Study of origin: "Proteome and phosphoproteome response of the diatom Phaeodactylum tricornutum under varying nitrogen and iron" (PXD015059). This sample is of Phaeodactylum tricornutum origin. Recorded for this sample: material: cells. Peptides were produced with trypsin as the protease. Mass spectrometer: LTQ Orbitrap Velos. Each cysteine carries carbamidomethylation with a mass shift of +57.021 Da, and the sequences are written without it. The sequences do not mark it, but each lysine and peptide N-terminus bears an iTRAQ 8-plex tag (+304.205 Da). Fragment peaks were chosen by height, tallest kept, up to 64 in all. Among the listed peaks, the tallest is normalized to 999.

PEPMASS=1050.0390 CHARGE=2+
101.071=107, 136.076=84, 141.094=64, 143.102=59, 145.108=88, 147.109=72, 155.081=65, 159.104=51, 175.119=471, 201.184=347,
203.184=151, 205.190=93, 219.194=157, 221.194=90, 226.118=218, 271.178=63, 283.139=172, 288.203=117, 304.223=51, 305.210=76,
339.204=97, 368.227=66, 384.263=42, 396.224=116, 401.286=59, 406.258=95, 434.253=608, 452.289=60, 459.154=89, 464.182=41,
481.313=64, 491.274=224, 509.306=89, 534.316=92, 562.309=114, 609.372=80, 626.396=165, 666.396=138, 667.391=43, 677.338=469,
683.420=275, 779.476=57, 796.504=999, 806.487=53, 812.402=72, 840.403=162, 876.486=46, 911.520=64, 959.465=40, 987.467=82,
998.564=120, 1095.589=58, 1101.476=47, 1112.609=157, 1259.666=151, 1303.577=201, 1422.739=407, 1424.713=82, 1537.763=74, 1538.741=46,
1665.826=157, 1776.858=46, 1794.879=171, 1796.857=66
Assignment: EGADYFNSDIGPQILR (prob. 99%)
Chemical formula: C86[13C]7H143N24[15N]O30
Calculated monoisotopic mass: 2098.0638 Da
Precursor mass error: -0.2 ppm
Intensity explained: 75%
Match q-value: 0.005
Neutral mass: 2098.063 Da
Peptide ends: one end was not made by the enzyme
Stretches of unproven order: P12-Q13
Peaks accounted for:
imm. Q 101.07
imm. Y 136.08
GP internal 155.08
y1 175.12
PQ internal 226.12
y2-NH3 271.18
GPQ internal 283.14
y2 288.20
whole tag 305.21
PQI internal 339.20
y3-NH3 384.26
IGPQ internal 396.22
y3 401.29
a1 406.26
b1 434.25
PQIL internal 452.29
b2 491.27
a3 534.32
b3 562.31
y5-NH3 609.37
y5 626.40
y6-NH3 666.40
b4 677.34
y6 683.42
y7-NH3 779.48
y7 796.50
b5 840.40
y8 911.52
b6 987.47
y9 998.56
y10-NH3 1095.59
y10 1112.61
y11 1259.67
b9 1303.58
y12 1422.74
y13 1537.76
y15 1665.83